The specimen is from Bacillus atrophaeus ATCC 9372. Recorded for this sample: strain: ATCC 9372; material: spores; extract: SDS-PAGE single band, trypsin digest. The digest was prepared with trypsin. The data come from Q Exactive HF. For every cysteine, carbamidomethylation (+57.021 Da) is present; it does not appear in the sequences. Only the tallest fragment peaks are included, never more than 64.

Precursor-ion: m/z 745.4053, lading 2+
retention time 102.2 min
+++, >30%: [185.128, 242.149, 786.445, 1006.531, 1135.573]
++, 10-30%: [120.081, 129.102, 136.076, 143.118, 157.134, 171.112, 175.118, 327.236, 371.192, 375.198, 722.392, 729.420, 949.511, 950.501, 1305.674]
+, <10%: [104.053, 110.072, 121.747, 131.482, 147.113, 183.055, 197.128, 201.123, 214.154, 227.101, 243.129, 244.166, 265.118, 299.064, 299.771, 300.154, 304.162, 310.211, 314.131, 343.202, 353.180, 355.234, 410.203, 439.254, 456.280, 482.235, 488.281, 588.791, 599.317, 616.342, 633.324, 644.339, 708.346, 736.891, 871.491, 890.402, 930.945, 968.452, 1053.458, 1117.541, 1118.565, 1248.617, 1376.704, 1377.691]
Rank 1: IAGLEGYGLQIAER (0.99)
Modified residues: none
Formula: C66H108N18O21
Error: +1.6 ppm
Explained intensity: 71%
Bond coverage: 13 of 13
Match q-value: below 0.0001
Source protein: Riboflavin biosynthesis protein RibBA (ribBA, A0ABM5LY42)
Position in protein: 357-370
Fragment annotation:
* 1006.53 = y9
* 1135.57 = y10
* 786.45 = y7
* 242.15 = b3
* 185.13 = b2
* 1305.67 = y12
* 949.51 = y8
* 327.24 = a4
* 157.13 = a2
* 143.12 = internal GL-28
* 175.12 = y1
* 375.20 = y3
* 371.19 = internal AGLE
* 171.11 = internal GL
* 136.08 = immonium Y
* 729.42 = y6
* 488.28 = y4
* 616.34 = y5
* 300.15 = internal GLE
* 355.23 = b4
* 304.16 = y2
* 599.32 = y5-17
* 644.34 = y12-18^2+
* 1376.70 = y13
* 736.89 = prec-17^2+
* 214.15 = a3